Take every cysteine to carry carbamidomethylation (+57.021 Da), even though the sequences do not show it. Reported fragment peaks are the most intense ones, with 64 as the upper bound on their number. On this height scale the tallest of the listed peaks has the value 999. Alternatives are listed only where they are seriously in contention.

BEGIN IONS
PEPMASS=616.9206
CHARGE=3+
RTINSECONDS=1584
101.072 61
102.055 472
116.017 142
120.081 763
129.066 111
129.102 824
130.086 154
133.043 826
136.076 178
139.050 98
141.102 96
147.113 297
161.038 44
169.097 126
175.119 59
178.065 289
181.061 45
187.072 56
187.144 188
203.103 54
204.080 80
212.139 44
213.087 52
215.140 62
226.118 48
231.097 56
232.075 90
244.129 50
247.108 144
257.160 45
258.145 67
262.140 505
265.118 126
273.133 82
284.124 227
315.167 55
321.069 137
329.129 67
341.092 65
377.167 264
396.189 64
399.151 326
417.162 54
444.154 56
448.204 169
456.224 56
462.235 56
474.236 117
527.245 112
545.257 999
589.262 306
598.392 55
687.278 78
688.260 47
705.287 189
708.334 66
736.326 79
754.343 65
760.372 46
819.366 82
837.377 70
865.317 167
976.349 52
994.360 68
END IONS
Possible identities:
1. EYKADFTECCPADDK (high)
Mods: only the fixed ones; Molecular formula: C77H113N19O30S2; Theoretical neutral mass: 1847.7342 Da; Precursor error: +3.1 ppm; Intensity explained: 80%; Backbone bonds with an ion: 9 of 14; Measured neutral mass: 1847.740 Da; Termini: one end was not made by the enzyme
Matched peaks:
  102.055 a(1)
  120.081 Imm-F
  129.102 y(1)-H2O
  130.086 y(1)-NH3
  133.043 Imm-C(cam)
  136.076 Imm-Y
  141.102 internal-PA-CO
  147.113 y(1)
  169.097 internal-PA
  187.072 internal-AD
  203.103 internal-TE-CO
  213.087 internal-TE-H2O
  231.097 internal-TE
  244.129 y(2)-H2O
  262.140 y(2)
  265.118 a(2)
  273.133 y(5)^2+
  284.124 internal-PAD
  315.167 internal-KAD
  321.069 internal-CC
  329.129 internal-CPA
  377.167 y(3)
  399.151 internal-PADD
  444.154 internal-CPAD
  448.204 y(4)
  462.235 internal-KADF
  474.236 b(4)-H2O
  527.245 y(5)-H2O
  545.257 y(5)
  589.262 b(5)-H2O
  687.278 y(6)-H2O
  688.260 y(6)-NH3
  705.287 y(6)
  736.326 b(6)-H2O
  754.343 b(6)
  837.377 b(7)-H2O
  865.317 y(7)
  976.349 y(8)-H2O
  994.360 y(8)

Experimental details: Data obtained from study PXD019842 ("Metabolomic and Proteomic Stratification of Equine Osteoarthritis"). The sample was prepared from Equus caballus. Conditions of this sample: material: synovial fluid; extract: native (no depletion). Protein cleavage by trypsin. Acquired on Q Exactive.